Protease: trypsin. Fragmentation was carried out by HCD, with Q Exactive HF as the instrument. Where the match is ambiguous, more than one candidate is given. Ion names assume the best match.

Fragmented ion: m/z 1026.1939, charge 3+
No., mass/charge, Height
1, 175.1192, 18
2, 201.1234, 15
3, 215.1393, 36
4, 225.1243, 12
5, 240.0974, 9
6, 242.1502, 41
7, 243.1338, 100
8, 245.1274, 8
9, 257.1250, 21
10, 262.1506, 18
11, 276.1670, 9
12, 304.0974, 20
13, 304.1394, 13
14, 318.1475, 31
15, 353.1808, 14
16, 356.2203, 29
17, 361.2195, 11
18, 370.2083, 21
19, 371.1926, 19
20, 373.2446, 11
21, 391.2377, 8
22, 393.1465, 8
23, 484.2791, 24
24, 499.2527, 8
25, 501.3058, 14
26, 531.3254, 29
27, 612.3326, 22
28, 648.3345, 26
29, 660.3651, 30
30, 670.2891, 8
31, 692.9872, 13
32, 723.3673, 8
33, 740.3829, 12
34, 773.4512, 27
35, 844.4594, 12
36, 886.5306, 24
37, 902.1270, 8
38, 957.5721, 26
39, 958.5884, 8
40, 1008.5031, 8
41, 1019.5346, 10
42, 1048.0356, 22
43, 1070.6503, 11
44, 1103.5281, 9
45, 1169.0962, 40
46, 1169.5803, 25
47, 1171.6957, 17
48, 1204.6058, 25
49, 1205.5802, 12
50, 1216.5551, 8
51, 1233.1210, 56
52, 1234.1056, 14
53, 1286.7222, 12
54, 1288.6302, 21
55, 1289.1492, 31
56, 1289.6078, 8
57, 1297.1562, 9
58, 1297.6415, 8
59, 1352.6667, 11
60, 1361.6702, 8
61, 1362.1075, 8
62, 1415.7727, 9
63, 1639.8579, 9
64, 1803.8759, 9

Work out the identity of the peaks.
175.1192: y1 +R, 262.1506: y2 +S, 361.2195: y3 +V, 531.3254: y5 +GL, 660.3651: y6 +E, 773.4512: y7 +L, 886.5306: y8 +L, 957.5721: y9 +A, 1070.6503: y10 +L, 1171.6957: y11 +T, 1286.7222: y12 +D, 1415.7727: y13 +E, 1639.8579: y15 +SH, 1019.5346: y21++, 1048.0356: y22++ +G, 1169.0962: y25++ +GGQ, 1204.6058: y26++ +A, 1233.1210: y27++ +G, 1297.1562: y28++ +Q, 243.1338: b2 +LE, 356.2203: b3 +L, 484.2791: b4 +Q, 612.3326: b5 +Q, 740.3829: b7 +GA, 245.1274: y2-NH3, 1288.6302: y28-NH3++, 1352.6667: y29-NH3++, 225.1243: b2-H2O, 723.3673: b7-NH3, 215.1393: a2, 201.1234: int LS, 242.1502: int LQ, 257.1250: int QQ, 353.1808: int ELQ-H2O, 370.2083: int LQQ, 371.1926: int ELQ, 499.2527: int ELQQ

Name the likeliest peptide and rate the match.
LELQQGAGGQGGGGGGLSHEDTLALLEGLVSR
Estimated probability: 99%
Other candidates: nothing close

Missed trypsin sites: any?
No site was missed.